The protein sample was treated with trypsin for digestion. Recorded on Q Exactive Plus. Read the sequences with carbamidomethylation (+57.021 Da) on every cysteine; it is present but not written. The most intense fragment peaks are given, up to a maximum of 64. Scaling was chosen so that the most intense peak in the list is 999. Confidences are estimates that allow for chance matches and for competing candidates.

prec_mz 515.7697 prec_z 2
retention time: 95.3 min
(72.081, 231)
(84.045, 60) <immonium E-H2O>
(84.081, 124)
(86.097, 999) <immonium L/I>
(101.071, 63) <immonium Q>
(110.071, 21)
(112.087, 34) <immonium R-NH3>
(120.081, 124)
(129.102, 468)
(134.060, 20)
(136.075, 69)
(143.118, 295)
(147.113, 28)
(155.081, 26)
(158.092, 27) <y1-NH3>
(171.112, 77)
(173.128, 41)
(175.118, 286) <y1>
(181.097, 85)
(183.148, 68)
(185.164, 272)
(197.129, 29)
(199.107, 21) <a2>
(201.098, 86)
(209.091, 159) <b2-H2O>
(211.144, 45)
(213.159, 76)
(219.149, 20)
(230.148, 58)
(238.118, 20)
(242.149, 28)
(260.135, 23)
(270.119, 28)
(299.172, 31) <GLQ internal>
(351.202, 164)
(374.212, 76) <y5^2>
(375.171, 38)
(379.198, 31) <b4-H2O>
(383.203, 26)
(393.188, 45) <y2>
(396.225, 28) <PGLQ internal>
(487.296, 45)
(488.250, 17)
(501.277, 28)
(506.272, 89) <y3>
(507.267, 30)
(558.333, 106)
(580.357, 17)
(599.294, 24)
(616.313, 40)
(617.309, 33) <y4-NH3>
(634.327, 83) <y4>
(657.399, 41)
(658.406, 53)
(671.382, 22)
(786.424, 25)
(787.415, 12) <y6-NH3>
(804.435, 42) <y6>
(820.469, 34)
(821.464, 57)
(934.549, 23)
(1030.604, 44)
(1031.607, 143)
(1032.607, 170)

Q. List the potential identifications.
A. EPGLQIW[Dioxidation]R [good]

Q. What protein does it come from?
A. Gelsolin (Gsn, P13020), residues 63 to 70; number of other genes with the same peptide: 1.

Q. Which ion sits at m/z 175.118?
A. The m/z 175.118 peak is y1, meaning the last residue (R), charge 1+.

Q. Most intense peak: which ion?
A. The ion immonium L/I gives the peak at m/z 86.097; it corresponds to the immonium ion of leucine or isoleucine.

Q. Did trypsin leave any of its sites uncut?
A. None.